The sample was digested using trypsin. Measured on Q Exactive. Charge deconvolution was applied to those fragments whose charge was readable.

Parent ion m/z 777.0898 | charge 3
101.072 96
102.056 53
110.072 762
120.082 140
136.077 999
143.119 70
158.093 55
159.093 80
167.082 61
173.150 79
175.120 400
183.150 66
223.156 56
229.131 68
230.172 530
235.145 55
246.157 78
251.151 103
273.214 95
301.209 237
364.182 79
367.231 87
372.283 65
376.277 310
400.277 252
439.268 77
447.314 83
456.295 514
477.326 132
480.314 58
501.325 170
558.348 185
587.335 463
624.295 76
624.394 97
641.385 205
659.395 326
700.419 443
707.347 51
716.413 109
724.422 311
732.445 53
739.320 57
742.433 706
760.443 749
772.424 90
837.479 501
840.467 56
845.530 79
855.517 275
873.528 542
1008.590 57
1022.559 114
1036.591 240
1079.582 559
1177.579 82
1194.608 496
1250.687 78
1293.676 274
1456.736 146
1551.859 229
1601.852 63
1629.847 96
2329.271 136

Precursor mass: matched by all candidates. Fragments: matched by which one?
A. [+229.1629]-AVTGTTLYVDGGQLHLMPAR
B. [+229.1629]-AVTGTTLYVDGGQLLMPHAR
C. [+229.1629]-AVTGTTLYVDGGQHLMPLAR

Candidate C.

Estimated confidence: 99%
Fragment ions: imm. Q 101.072, imm. H 110.072, imm. Y 136.077, y(1)-NH3 158.093, y(1) 175.120, HL-CO internal 223.156, y(2)-NH3 229.131, whole tag 230.172, y(2) 246.157, HL internal 251.151, a(1) 273.214, b(1) 301.209, a(2) 372.283, b(2) 400.277, y(4)-NH3 439.268, y(4) 456.295, b(3) 501.325, b(4) 558.348, y(5) 587.335, b(5)-H2O 641.385, b(5) 659.395, y(6) 700.419, a(6) 732.445, b(6)-H2O 742.433, b(6) 760.443, y(7) 837.479, a(7) 845.530, b(7)-H2O 855.517, b(7) 873.528, a(8) 1008.590, y(9) 1022.559, b(8) 1036.591, y(10) 1079.582, y(11)-NH3 1177.579, y(11) 1194.608, b(10) 1250.687, y(12) 1293.676, y(13) 1456.736, a(14) 1601.852, b(14) 1629.847, prec 2329.271